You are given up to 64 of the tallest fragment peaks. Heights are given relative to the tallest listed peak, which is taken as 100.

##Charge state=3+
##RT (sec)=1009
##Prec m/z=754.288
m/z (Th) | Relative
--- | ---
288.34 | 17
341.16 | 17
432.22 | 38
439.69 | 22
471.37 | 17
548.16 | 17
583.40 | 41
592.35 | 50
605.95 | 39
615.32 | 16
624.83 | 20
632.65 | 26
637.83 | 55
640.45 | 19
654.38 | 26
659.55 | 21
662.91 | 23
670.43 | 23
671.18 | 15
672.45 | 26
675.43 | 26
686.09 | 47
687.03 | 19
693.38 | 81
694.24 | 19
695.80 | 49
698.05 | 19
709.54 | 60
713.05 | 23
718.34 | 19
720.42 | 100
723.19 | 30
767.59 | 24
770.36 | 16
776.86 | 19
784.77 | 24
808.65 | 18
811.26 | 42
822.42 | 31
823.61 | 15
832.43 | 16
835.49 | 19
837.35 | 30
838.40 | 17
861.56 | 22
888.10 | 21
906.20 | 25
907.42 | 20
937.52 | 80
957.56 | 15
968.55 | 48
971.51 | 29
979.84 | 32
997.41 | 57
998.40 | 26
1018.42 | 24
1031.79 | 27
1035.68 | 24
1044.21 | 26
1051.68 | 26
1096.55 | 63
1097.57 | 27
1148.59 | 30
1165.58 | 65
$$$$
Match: KC[Carbamidomethyl]C[Carbamidomethyl]YD[Dehydrated]GAC[Carbamidomethyl]VNNDETC[Carbamidomethyl]EQR
Estimated confidence: highly likely
Other contenders: none
PTMs: carbamidomethylation on C2, carbamidomethylation on C3, dehydration on D5, carbamidomethylation on C8 and carbamidomethylation on C15
Chemical formula: C86H133N29O35S4
Cleavages seen: 12 of 17
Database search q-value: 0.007
From protein: Complement C5 (C5, P01031)
Residues: 697-714
Organism: Homo sapiens
Stretches of unproven order: K1-D5, G6-A7
Identified fragments:
- y3, 432.22
- y9 2+, 583.40
- y4, 592.35
- b10 2+, 605.95
- b11 2+, 662.91
- y5, 693.38
- y5 isotope, 694.24
- y11 2+, 713.05
- b12 2+, 720.42
- y13 2+, 776.86
- b13 2+, 784.77
- y6, 822.42
- y6 isotope, 823.61
- b14 2+, 835.49
- b7, 837.35
- b7 isotope, 838.40
- y7, 937.52
- b16 2+, 979.84
- b8, 997.41
- b8 isotope, 998.40
- b17 2+, 1044.21
- b9, 1096.55
- b9 isotope, 1097.57
- y9, 1165.58

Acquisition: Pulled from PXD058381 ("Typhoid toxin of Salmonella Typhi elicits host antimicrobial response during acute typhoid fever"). The sample comes from Homo sapiens. The sample: material: blood plasma, immunodepleted of 14 abundant proteins. The sample was digested using trypsin. Spectra were acquired by CID fragmentation; the instrument was LTQ Orbitrap Elite. Expect fragment mass errors of up to 0.5 m/z.